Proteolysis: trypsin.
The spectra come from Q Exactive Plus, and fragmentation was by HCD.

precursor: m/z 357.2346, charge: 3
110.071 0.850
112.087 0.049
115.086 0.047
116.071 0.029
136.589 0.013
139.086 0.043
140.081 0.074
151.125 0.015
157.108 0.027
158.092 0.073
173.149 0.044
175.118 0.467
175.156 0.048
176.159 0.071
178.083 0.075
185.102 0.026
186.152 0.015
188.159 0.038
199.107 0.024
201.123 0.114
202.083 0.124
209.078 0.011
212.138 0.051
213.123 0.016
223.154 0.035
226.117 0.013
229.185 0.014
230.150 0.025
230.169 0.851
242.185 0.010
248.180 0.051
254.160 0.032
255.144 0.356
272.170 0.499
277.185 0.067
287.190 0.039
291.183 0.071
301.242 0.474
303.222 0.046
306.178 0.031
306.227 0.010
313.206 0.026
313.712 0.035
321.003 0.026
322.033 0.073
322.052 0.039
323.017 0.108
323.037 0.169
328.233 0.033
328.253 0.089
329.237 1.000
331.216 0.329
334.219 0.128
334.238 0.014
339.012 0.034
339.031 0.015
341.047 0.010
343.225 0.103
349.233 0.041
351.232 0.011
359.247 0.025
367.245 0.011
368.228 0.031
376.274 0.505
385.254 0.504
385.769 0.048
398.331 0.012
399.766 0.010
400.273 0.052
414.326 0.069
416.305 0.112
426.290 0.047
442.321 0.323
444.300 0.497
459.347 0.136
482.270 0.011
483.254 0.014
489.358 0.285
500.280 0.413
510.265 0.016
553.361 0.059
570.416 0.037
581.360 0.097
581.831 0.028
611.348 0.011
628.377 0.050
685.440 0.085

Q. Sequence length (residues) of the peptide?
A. Residue count: 7.

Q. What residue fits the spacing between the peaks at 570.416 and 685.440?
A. Observed difference: 115.024. Matching residue: aspartate (D). Residue mass: 115.027.

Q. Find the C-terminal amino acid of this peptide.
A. Arginine, written R.

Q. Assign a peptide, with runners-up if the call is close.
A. VLK(+229.16)DLPR
Estimated confidence: 0.85
Other candidates: n/a

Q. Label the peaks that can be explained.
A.
  112.09 immonium R-NH3
  136.59 y2^2
  157.11 y1-H2O
  158.09 y1-NH3
  175.12 y1
  230.17 tag ion
  254.16 y2-H2O
  255.14 y2-NH3
  272.17 y2
  334.22 b4-H2O^2
  343.23 b4^2
  351.23 p-H2O^3
  367.25 y3-H2O
  368.23 y3-NH3
  385.25 y3
  399.77 b5^2
  482.27 y4-H2O
  483.25 y4-NH3
  500.28 y4
  570.42 b3
  685.44 b4

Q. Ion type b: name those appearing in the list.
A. b3, b4 and b5.

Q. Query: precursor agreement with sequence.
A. Since the calculated m/z is 357.2359, the error works out to -3.6 ppm.